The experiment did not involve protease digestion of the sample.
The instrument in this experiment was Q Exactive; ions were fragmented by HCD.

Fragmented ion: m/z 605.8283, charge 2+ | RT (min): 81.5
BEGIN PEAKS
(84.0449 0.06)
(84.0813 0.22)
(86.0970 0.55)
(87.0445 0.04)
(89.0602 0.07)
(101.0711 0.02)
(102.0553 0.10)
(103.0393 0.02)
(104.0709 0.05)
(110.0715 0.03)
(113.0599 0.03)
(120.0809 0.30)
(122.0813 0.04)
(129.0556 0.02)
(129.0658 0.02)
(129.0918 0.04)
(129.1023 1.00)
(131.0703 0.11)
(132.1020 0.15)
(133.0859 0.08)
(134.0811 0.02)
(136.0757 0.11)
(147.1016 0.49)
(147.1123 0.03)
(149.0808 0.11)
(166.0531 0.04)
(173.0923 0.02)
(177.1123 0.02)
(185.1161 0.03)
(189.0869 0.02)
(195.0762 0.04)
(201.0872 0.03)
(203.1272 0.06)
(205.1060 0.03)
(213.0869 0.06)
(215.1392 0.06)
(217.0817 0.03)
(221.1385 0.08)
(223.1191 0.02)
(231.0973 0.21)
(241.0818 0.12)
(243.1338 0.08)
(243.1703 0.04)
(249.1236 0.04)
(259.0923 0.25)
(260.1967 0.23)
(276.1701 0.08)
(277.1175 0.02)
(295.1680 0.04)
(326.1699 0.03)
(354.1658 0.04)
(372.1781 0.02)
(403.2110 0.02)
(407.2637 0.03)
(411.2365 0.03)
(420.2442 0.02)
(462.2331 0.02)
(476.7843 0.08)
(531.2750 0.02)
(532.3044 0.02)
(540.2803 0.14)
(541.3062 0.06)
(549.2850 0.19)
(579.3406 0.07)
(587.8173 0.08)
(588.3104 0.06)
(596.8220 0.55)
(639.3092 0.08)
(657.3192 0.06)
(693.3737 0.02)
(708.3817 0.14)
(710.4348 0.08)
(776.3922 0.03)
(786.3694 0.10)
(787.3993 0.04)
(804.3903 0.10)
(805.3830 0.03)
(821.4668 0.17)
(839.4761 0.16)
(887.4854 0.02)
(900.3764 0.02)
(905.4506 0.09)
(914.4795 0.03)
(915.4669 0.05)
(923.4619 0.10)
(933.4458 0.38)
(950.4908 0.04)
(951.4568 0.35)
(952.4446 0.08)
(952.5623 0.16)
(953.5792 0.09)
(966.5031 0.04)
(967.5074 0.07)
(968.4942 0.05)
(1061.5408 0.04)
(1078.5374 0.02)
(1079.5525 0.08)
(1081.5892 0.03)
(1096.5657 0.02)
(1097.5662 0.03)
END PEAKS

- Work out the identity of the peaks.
  132.1020 y1, 260.1967 y2, 407.2637 y3, 710.4348 y5, 839.4761 y6, 420.2442 y6²⁺, 952.5623 y7, 476.7843 y7²⁺, 541.3062 y8²⁺, 259.0923 b2, 372.1781 b3, 657.3192 b5, 804.3903 b6, 951.4568 b7, 1079.5525 b8, 540.2803 b8²⁺, 243.1703 y2-NH3, 821.4668 y6-H2O, 411.2365 y6-H2O²⁺, 532.3044 y8-H2O²⁺, 241.0818 b2-H2O, 354.1658 b3-H2O, 639.3092 b5-H2O, 933.4458 b7-H2O, 1061.5408 b8-H2O, 531.2750 b8-H2O²⁺, 102.0553 a1, 231.0973 a2, 776.3922 a6, 923.4619 a7, 596.8220 p-H2O²⁺, 215.1392 internal EI-CO, 243.1338 internal EI, 276.1701 internal FK, 579.3406 internal RFFK, 84.0449 immonium E-H2O, 84.0813 immonium K-NH3, 86.0970 immonium L/I, 120.0809 immonium F

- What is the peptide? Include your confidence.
  EEIERFFKL
Posterior probability: 99%
Could also be: none close

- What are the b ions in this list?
  b2, b3, b5, b6, b7 and b8.

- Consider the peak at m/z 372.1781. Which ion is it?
  It is b3 at m/z 372.1781: the first 3 residues (EEI), charge 1+.

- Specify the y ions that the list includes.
  y1, y2, y3, y5, y6, y7 and y8.

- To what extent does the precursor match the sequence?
  Theoretical m/z 605.8270; mass error +2.2 ppm.